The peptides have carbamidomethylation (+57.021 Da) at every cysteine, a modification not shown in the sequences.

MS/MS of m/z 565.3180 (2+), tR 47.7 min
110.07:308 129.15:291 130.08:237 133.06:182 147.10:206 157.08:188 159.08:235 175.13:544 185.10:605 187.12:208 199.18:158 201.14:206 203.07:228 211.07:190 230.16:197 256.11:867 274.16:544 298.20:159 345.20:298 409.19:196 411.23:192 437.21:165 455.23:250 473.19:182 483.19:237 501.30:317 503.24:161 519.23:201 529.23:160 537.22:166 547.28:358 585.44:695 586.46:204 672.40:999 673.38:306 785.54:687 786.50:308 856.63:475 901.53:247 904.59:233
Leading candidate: DSAALSPLISR - almost certain, 99%
Modifications: none
Chemical formula: C48H84N14O17
Monoisotopic mass: 1128.6139 Da
Cleavages seen: 5 of 10
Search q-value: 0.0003
Taxon: Trypanosoma brucei
Neutral mass: 1128.621 Da
Assigned peaks: y1-H2O 157.08, y1 or a2 175.13, b2-H2O 185.10, b2 203.07, b3-H2O 256.11, b3 274.16, b4 345.20, y5 585.44, y5 13C 586.46, y6 672.40, y6 13C 673.38, y7 785.54, y7 13C 786.50, y8 856.63

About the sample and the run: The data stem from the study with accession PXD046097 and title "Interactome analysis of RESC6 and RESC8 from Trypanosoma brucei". organism=Trypanosoma brucei. Experimental condition: strain: procyclic form 29-13; material: mitochondrial extract; extract: streptavidin pulldown of biotinylated proteins; genotype: RESC6-TurboID, RESC14 RNAi. Digestion of the proteins employed trypsin. The instrument was Orbitrap Fusion Lumos, and the fragmentation method was HCD. Expect fragment mass errors of up to 0.5 m/z.